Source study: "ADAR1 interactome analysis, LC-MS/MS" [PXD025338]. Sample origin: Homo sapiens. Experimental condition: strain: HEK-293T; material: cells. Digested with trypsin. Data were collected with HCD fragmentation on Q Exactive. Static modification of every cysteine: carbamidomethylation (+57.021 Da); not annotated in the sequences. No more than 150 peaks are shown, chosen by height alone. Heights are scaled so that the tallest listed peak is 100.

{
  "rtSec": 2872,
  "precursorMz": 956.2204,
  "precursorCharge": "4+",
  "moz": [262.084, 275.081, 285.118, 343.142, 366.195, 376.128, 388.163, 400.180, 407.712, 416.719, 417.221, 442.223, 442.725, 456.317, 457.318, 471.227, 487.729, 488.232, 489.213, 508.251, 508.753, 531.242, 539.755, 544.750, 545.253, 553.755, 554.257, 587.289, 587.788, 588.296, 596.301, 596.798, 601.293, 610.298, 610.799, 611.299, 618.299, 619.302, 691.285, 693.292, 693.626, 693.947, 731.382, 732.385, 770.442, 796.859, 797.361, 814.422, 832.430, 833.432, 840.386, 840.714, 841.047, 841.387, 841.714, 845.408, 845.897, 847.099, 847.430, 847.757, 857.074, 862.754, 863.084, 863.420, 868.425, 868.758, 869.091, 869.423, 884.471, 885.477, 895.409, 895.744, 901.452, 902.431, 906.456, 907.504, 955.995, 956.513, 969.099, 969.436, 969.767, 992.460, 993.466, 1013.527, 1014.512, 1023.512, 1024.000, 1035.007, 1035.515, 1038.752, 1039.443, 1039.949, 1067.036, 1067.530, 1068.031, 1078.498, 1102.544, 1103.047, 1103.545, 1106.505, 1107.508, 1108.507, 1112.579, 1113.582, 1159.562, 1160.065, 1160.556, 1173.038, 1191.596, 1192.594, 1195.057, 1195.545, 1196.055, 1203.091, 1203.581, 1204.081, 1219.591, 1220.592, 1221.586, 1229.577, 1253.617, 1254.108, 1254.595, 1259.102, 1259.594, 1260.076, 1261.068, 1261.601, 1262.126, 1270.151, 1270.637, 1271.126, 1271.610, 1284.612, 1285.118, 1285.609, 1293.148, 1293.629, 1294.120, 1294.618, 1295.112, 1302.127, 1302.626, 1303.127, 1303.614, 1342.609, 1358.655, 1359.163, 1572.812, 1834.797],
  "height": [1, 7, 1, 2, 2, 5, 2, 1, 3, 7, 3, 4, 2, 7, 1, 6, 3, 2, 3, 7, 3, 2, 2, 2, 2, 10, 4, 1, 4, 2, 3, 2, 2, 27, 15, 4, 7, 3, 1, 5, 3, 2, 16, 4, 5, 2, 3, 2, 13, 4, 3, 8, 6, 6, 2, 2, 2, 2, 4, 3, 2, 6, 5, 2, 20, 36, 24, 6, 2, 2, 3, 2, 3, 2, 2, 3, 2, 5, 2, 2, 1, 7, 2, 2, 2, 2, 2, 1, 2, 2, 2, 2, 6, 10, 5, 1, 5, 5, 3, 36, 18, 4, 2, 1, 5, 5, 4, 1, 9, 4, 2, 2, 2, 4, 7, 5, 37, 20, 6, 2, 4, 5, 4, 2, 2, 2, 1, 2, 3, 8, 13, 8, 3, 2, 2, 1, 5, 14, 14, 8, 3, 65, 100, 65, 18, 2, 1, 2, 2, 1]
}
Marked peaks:
1302.626 → y(24) 2+ 13C
1302.127 → y(24) 2+
1303.127 → y(24) 2+ 13C2
1219.591 → b(10)
1106.505 → b(9)
868.758 → y(24) 3+ 13C
610.298 → b(10) 2+
869.091 → y(24) 3+ 13C2
868.425 → y(24) 3+
1220.592 → b(10) 13C
1107.508 → b(9) 13C
731.382 → b(6)
610.799 → b(10) 2+ 13C
1293.629 → y(24)-NH3 2+
1294.120 → y(24)-NH3 2+ 13C
832.430 → b(7)
553.755 → b(9) 2+
1067.530 → y(19) 2+ 13C
1191.596 → a(10)
1294.618 → y(24)-NH3 2+ 13C2
992.460 → b(8)
456.317 → y(4)
416.719 → b(7) 2+
618.299 → b(5)
275.081 → int. CN
1067.036 → y(19) 2+
471.227 → b(4)
1221.586 → b(10) 13C2
869.423 → y(24) 3+ 13C3
1068.031 → y(19) 2+ 13C2
1159.562 → y(21) 2+
1160.065 → y(21) 2+ 13C
376.128 → int. TCN
1254.108 → y(23) 2+ 13C
770.442 → y(7)
1103.047 → y(20) 2+ 13C
1102.544 → y(20) 2+
732.385 → b(6) 13C
554.257 → b(9) 2+ 13C
1192.594 → a(10) 13C
1108.507 → b(9) 13C2
833.432 → b(7) 13C
611.299 → b(10) 2+ 13C2
1203.091 → y(22) 2+
1253.617 → y(23) 2+
487.729 → b(8)-H2O 2+
1103.545 → y(20) 2+ 13C2
489.213 → int. LTCN
417.221 → b(7) 2+ 13C
1295.112 → y(24)-NH3 2+ 13C3
407.712 → b(7)-H2O 2+
619.302 → b(5) 13C
1023.512 → y(18) 2+
993.466 → b(8) 13C
814.422 → b(7)-H2O
388.163 → int. CNI
544.750 → b(9)-H2O 2+
601.293 → b(10)-H2O 2+
488.232 → b(8)-H2O 2+ 13C
845.408 → b(15) 2+
545.253 → b(9)-H2O 2+ 13C
1112.579 → y(10)
366.195 → b(6) 2+
1014.512 → y(18)-H2O 2+
1013.527 → y(9)
884.471 → y(8)
400.180 → int. PTSN
262.084 → int. TC
457.318 → y(4) 13C
1113.582 → y(10) 13C
Top hit: RNAEFLTCNIPTSNASNNM(ox)VTTEKVENGQEPVIK (99%)
Error: +4.3 ppm
Explained intensity: 75%
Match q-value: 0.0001
Species: Homo sapiens
Precursor neutral mass: 3820.852 Da
Residues whose order the peaks leave open: R1-E4, N17-K24, G28-E30, P31-K34